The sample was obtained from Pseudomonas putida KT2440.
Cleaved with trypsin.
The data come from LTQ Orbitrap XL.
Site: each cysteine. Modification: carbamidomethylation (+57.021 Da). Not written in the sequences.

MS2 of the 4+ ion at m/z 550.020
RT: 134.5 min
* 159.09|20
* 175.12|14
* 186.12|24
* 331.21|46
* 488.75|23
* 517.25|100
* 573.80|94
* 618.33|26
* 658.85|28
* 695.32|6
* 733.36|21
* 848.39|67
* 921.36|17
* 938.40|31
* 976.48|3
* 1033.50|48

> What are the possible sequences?
NTDHLNADGIIGKDDTWGVR
Certainty: 99%
Alternatives: nothing close

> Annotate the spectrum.
175.12 (y1), 331.21 (y3), 618.33 (y5), 733.36 (y6), 848.39 (y7), 976.48 (y8), 488.75 (y8^2), 1033.50 (y9), 517.25 (y9^2), 573.80 (y10^2), 658.85 (y12^2), 938.40 (b9), 921.36 (b9-NH3), 186.12 (internal GK), 159.09 (imm(W))